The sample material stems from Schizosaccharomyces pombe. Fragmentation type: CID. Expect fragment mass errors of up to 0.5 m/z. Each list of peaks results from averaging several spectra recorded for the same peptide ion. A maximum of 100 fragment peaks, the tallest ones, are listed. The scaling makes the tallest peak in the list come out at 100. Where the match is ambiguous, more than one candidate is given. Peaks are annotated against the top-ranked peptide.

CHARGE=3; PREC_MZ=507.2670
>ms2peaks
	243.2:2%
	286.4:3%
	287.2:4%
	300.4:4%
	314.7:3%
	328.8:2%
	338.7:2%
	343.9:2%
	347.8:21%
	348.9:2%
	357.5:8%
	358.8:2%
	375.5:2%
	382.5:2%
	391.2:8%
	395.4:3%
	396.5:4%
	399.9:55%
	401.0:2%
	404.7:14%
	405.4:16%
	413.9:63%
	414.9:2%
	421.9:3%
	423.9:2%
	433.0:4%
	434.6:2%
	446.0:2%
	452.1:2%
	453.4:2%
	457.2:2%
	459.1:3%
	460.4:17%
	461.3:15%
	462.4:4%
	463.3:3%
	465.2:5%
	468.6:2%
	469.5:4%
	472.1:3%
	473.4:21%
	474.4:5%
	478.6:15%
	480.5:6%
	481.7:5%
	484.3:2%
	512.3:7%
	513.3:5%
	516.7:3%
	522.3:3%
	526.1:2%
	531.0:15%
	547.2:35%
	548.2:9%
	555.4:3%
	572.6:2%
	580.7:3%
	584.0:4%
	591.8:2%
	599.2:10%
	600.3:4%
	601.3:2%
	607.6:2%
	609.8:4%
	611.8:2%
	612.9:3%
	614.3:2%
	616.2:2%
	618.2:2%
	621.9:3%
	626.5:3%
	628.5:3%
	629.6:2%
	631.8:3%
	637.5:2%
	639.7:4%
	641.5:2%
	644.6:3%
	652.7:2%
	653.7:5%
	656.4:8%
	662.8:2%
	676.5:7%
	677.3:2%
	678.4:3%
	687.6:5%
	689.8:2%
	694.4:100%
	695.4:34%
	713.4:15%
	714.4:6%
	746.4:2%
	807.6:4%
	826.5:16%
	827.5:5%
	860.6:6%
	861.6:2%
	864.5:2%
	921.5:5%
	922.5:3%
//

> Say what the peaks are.
460.4: y4; 547.2: y5 +S; 694.4: y6 +F; 347.8: y6++; 864.5: y8 +GI; 921.5: y9 +G; 512.3: b5; 656.4: b7 +SG; 713.4: b8 +G; 357.5: b8++; 826.5: b9 +I; 413.9: b9++; 531.0: b11++ +FS; 404.7: y7++ or b9-H2O++; 478.6: b10-H2O++ or b10-NH3++; 548.2: y5 isotope; 695.4: y6 isotope; 714.4: b8 isotope; 827.5: b9 isotope; 922.5: y9 isotope

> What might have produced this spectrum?
GRGQISGGIFSPSEK (confidence 99%)